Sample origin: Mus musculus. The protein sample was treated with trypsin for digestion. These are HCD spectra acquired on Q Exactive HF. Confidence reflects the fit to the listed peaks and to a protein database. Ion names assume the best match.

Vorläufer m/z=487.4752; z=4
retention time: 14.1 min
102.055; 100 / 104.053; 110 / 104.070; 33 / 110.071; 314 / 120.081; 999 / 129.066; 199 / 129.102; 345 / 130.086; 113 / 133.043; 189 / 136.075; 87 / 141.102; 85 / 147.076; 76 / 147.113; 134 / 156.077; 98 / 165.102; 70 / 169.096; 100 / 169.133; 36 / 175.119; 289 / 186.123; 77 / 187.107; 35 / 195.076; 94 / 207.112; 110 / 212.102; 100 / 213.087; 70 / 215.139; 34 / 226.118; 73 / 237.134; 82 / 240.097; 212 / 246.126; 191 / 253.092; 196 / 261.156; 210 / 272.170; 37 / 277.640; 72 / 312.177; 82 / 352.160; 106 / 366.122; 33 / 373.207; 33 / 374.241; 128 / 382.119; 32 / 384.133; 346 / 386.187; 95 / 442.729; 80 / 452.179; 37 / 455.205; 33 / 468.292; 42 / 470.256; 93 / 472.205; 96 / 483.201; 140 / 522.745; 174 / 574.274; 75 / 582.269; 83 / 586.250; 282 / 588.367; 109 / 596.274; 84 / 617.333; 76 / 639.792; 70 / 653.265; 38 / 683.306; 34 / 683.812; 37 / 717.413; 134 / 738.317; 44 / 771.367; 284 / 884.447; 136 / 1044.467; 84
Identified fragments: 104.05: imm M, 110.07: imm H, 120.08: imm F, 133.04: imm C(cam), 169.10: int. VS-H2O, 175.12: y1, 187.11: int. VS, 237.13: int. HV, 253.09: int. DH, 312.18: y2, 352.16: int. DHV, 366.12: b3-H2O, 373.21: int. VVSS, 384.13: b3, 386.19: y5++, 442.73: y6++, 455.21: a4, 472.21: y3, 483.20: b4, 522.75: y7++, 582.27: b5, 586.25: y4, 596.27: y8++, 639.79: y9++, 683.31: y10++, 683.81: y10++ isotope, 738.32: b7-H2O, 771.37: y5, 884.45: y6
Call: MDHVVSSFC(cam)IK(cam)NC(cam)HR
Probability correct: 0.90
Chemical formula: C80H127N27O24S3 | Mass error: +0.4 ppm | Matched intensity: 57% | Backbone bonds with an ion: 12 of 14 | Source protein: NACHT, LRR and PYD domains-containing protein 3 (Nlrp3, Q8R4B8) | Taxon: Mus musculus | Residues whose order the peaks leave open: M1-H3